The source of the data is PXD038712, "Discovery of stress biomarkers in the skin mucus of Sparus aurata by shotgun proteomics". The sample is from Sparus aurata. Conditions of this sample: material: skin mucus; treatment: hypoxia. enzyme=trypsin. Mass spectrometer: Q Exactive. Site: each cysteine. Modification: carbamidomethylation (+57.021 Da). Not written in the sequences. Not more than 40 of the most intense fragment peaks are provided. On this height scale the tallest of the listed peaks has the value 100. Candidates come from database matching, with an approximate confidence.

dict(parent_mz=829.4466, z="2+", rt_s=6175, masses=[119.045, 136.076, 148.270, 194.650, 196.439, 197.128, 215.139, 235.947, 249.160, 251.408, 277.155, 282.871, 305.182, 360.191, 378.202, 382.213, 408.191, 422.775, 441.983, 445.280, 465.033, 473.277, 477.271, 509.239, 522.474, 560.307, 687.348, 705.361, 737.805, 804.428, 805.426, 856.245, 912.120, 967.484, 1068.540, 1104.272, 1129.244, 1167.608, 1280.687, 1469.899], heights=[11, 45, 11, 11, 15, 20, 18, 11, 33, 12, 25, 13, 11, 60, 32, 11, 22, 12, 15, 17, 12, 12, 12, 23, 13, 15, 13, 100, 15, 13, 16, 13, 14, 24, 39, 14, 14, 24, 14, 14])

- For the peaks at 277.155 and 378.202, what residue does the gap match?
  The spacing of 101.047 matches threonine (T), whose residue mass is 101.048.

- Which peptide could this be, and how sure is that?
  LYTLVTYVPVTTCK
Assignment confidence: firm
Runners-up: none

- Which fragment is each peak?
  136.076 -> immonium Y, 197.128 -> int(VP), 215.139 -> int(TL), 249.160 -> a2, 277.155 -> b2, 360.191 -> b3-H2O, 378.202 -> b3, 408.191 -> y3, 473.277 -> b4-H2O, 477.271 -> int(YTLV), 509.239 -> y4, 687.348 -> y6-H2O, 705.361 -> y6, 804.428 -> y7, 967.484 -> y8, 1068.540 -> y9, 1167.608 -> y10, 1280.687 -> y11

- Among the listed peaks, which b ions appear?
  b2 and b3.